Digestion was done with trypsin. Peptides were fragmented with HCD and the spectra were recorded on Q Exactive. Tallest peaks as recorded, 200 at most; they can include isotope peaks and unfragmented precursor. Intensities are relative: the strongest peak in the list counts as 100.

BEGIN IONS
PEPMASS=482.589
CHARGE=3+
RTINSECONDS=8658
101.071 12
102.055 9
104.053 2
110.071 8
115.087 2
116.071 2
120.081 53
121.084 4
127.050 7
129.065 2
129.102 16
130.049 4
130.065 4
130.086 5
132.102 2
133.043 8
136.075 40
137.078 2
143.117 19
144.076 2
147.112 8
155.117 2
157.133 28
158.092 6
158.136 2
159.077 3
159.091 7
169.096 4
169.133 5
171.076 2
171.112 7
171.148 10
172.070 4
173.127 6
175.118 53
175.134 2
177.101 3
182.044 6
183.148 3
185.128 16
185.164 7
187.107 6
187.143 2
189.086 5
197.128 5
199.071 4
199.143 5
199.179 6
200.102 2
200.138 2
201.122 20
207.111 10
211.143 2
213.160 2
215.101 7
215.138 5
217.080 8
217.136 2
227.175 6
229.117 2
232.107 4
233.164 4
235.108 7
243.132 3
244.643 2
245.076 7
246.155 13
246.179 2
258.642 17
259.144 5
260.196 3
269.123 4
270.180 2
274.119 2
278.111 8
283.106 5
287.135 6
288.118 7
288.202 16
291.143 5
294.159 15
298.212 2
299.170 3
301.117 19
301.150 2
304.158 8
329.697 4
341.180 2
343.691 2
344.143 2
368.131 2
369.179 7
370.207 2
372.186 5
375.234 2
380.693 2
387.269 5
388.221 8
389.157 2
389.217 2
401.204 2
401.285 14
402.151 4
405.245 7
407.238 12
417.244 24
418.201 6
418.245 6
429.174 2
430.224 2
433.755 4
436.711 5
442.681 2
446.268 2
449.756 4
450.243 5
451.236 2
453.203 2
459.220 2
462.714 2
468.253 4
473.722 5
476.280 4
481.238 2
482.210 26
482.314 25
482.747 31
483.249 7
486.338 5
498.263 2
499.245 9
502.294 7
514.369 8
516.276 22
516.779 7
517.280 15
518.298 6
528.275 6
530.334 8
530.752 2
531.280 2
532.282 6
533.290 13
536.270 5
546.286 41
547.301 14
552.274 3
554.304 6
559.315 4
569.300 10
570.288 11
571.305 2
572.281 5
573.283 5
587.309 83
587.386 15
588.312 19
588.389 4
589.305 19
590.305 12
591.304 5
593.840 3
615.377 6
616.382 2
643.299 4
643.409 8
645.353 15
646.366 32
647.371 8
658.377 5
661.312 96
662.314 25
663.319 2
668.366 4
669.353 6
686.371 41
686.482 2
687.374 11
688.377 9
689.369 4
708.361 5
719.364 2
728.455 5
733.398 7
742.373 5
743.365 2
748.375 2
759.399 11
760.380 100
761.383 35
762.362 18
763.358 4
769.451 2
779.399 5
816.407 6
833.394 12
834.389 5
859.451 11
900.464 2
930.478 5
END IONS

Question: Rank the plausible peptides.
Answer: {"KSTAQAVIDDLER": 0.99}

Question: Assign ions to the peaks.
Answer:
101.07,imm. Q
102.06,imm. E
158.09,y1-NH3
159.09,b3++
175.12,y1
258.64,b5++
259.14,b5++ iso1
287.14,y2-NH3
294.16,b6++
299.17,b3-H2O
301.15,internal TAQ
304.16,y2
343.69,b7++
344.14,internal IDD
370.21,b4-H2O
372.19,y6-NH3++
380.69,y6++
388.22,b4
417.24,y3
418.25,y3 iso1
430.22,y7++
498.26,b5-H2O
499.25,b5-NH3
516.28,b5
517.28,b5 iso1
532.28,y4
559.32,a6
569.30,b6-H2O
570.29,b6-NH3
587.31,b6
588.31,b6 iso1
668.37,b7-H2O
669.35,b7-NH3
686.37,b7
687.37,b7 iso1
688.38,b7 iso2
742.37,y6-H2O
743.37,y6-NH3
760.38,y6
761.38,y6 iso1
859.45,y7
930.48,y8

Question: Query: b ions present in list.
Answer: b3, b4, b5, b6 and b7.

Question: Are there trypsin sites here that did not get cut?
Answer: Yes; the enzyme missed 1, after K1.

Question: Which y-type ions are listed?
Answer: y1, y2, y3, y4, y6, y7 and y8.